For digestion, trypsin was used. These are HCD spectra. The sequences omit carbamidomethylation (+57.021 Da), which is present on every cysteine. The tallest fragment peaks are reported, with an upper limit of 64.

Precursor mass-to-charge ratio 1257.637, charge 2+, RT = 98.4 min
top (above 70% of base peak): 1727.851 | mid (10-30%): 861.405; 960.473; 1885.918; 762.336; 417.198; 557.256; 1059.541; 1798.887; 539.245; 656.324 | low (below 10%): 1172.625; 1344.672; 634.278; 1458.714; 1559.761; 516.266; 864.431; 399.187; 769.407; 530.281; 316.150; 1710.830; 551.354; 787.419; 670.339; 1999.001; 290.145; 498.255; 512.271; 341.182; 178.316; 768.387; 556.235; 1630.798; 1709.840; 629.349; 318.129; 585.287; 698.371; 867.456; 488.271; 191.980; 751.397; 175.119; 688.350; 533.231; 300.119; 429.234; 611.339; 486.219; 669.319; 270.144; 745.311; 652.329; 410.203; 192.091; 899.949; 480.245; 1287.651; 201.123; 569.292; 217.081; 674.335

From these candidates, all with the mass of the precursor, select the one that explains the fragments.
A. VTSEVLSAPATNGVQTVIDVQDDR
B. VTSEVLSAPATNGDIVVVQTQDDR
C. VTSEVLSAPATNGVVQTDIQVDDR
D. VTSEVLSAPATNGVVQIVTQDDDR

Final answer: B, VTSEVLSAPATNGDIVVVQTQDDR. b and y ions that find a matching peak: 19 for A, 25 for B, 18 for C and 18 for D.

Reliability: 99%
Matched peaks: 175.119 = y1, 201.123 = b2, 217.081 = internal-SE, 270.144 = b3-H2O, 290.145 = y2, 300.119 = internal-TSE-H2O, 316.150 = internal-SEV, 318.129 = internal-TSE, 341.182 = internal-APAT, 399.187 = b4-H2O, 417.198 = b4, 429.234 = internal-SEVL, 488.271 = a5, 498.255 = b5-H2O, 516.266 = b5, 533.231 = y4, 556.235 = internal-PATNGD, 611.339 = b6-H2O, 629.349 = b6, 634.278 = y5, 698.371 = b7-H2O, 745.311 = y6-NH3, 762.336 = y6, 769.407 = b8-H2O, 787.419 = b8, 861.405 = y7, 864.431 = y16++, 899.949 = y17++, 960.473 = y8, 1059.541 = y9, 1172.625 = y10, 1287.651 = y11, 1344.672 = y12, 1458.714 = y13, 1559.761 = y14, 1630.798 = y15, 1709.840 = y16-H2O, 1710.830 = y16-NH3, 1727.851 = y16, 1798.887 = y17, 1885.918 = y18, 1999.001 = y19